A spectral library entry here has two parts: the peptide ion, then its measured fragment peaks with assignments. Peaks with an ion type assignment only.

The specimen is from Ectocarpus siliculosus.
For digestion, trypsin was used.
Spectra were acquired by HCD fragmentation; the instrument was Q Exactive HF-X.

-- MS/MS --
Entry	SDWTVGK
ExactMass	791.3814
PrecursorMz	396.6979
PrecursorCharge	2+
Peak m/z|Height|annotation
60.045|327|a(1)
72.082|566|imm(V)
74.061|174|imm(T)
84.081|640|imm(K-NH3)
88.040|139|imm(D)
129.102|979|y(1)-H2O
130.086|370|y(1)-NH3
147.113|681|y(1)
159.092|1000|imm(W)
175.071|685|a(2)
186.123|140|y(2)-H2O
203.066|458|b(2)
204.134|834|y(2)
287.155|185|y(5)-NH3++
303.204|454|y(3)
404.252|416|y(4)
590.329|293|y(5)
Confidence in the match: 0.99

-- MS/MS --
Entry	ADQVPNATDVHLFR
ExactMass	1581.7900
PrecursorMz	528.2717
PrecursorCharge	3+
Peak m/z|Height|annotation
110.072|163|imm(H)
120.081|338|imm(F)
159.076|192|a(2)
175.119|340|y(1)
187.072|434|b(2)
283.141|272|PNA internal
315.130|1000|b(3)
322.188|236|y(2)
435.275|171|y(3)
536.780|169|y(9)++
572.331|291|y(4)
576.796|187|y(10)-NH3++
585.306|617|y(10)++
671.400|240|y(5)
786.427|209|y(6)
887.473|311|y(7)
958.511|298|y(8)
1072.552|268|y(9)
Confidence in the match: 0.99

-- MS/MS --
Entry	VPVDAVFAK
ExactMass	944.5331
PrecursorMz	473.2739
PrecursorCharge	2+
Peak m/z|Height|annotation
70.066|1000|imm(P)
72.082|690|imm(V)
84.081|300|imm(K-NH3)
120.081|374|imm(F)
129.103|504|y(1)-H2O
130.087|255|y(1)-NH3
147.113|391|y(1)
169.134|960|a(2)
197.129|525|b(2)
201.124|56|y(2)-NH3
218.150|150|y(2)
286.140|138|VDA internal
312.156|121|PVD internal
365.218|195|y(3)
383.192|117|PVDA internal
423.740|950|y(8)++
433.205|58|DAVF internal
482.261|88|b(5)
535.325|105|y(5)
650.351|427|y(6)
749.419|222|y(7)
846.473|70|y(8)
Confidence in the match: 0.99

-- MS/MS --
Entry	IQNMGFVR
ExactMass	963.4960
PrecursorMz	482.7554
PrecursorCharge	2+
Peak m/z|Height|annotation
72.082|160|imm(V)
84.045|44|imm(Q-NH3)
86.097|1000|imm(L/I)
101.071|46|imm(Q)
104.053|51|imm(M)
120.081|176|imm(F)
158.093|36|y(1)-NH3
175.119|174|y(1)
225.124|98|b(2)-NH3
242.150|169|b(2)
243.109|39|QN internal
274.189|40|y(2)
356.192|45|b(3)
404.229|28|y(3)-NH3
478.278|148|y(4)
609.320|114|y(5)
706.335|42|y(6)-NH3
723.360|458|y(6)
834.386|69|y(7)-NH3
851.422|76|y(7)
Confidence in the match: 0.99